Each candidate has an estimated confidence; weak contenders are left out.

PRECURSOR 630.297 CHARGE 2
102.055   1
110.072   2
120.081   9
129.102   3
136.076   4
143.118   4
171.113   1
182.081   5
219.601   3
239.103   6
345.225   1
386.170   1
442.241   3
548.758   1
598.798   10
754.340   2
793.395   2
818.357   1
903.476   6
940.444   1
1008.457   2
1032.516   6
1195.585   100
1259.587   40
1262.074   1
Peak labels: y1 = 182.081; y2 = 239.103; y3 = 386.170; y6 = 818.357; b2 = 171.113; b4 = 442.241; a2 = 143.118; prec = 1259.587; Imm-E = 102.055; Imm-F = 120.081; Imm-Y = 136.076
Interpretation: AVRDREM[+15.9949]FGY
Confidence: high, 99%
Mods: oxidation on M7; Theoretical neutral mass: 1258.5765 Da; Share of listed intensity explained: 35%; Bonds covered: 5 of 9; Precursor neutral mass: 1258.579 Da; Order not shown by the fragments: A1-V2, R3-D4, R5-M7

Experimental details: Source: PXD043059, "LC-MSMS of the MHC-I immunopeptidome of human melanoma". Material from Homo sapiens was analysed. The sample: extract: MHC class I immunoprecipitated peptides. The workflow contained no protease digestion step. Mass spectrometer used: orbitrap.